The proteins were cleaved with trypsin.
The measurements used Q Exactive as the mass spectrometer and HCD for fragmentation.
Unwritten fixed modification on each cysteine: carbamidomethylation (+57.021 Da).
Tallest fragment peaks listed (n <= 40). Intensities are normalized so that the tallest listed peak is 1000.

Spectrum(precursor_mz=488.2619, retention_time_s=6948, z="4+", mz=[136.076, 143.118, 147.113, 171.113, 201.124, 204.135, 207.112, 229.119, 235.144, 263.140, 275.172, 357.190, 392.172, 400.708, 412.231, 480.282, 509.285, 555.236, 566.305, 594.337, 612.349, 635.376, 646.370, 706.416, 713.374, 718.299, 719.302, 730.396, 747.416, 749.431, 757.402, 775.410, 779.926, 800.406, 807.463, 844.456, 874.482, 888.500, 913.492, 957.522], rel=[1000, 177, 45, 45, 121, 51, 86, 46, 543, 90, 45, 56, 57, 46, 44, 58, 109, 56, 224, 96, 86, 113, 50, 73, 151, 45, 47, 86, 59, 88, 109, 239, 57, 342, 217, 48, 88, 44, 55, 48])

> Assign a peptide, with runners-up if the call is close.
{"YVEVGRVAYISFGPHAGK": "99%"}

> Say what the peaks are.
- 136.076: imm Y
- 143.118: int(VA-CO)
- 147.113: y1
- 171.113: int(VA)
- 201.124: int(IS)
- 204.135: y2
- 229.119: int(VE)
- 235.144: a2
- 263.140: b2
- 275.172: y3
- 357.190: y7++
- 400.708: y8++
- 412.231: y4
- 509.285: y5
- 566.305: y6
- 713.374: y7
- 730.396: y14++
- 779.926: y15++
- 800.406: y8
- 844.456: y16++
- 874.482: b8
- 913.492: y9

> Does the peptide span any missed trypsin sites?
Cleavage was missed after R6, for a total of 1.

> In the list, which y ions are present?
y1, y2, y3, y4, y5, y6, y7, y8, y9, y14, y15 and y16.

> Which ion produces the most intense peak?
m/z 136.076 = imm Y; the immonium ion of tyrosine.